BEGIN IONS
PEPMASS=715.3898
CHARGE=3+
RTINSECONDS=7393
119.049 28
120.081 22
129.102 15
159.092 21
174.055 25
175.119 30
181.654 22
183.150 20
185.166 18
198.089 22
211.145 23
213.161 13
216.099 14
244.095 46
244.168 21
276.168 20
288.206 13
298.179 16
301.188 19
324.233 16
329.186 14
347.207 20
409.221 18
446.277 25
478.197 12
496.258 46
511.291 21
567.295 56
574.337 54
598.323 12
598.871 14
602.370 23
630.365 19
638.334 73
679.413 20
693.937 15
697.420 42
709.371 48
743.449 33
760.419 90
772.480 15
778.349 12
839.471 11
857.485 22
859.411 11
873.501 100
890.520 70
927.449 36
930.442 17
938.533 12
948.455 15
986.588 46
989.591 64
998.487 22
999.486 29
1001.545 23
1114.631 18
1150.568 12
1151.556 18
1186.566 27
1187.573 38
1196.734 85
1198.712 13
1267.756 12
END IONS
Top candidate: DQATASFGVAPLLLWQVATR (prob. 0.99)
Mods: none
Formula: C98H154N26O28
Calculated monoisotopic mass: 2143.1426 Da
Mass error: +2.3 ppm
Matched intensity: 37%
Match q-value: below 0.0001
Neutral mass: 2143.148 Da
Order not shown by the fragments: D1-Q2, A3-G8, P11-L12
Peaks accounted for:
120.08	immonium F
159.09	immonium W
175.12	y1
216.10	a2
244.10	b2
276.17	y2
324.23	internal PLL
347.21	y3
446.28	y4
574.34	y5
598.87	y10++
760.42	y6
778.35	b8
859.41	b9-H2O
873.50	y7
930.44	b10-H2O
948.46	b10
986.59	y8
1196.73	y10
1267.76	y11

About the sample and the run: The biological material was derived from Mycobacterium tuberculosis H37Rv. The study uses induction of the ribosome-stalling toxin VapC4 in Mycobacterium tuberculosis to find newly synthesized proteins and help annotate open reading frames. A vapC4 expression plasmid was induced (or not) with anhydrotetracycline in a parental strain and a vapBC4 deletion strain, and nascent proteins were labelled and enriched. The peptides result from digestion with trypsin. Instrument = Orbitrap Eclipse.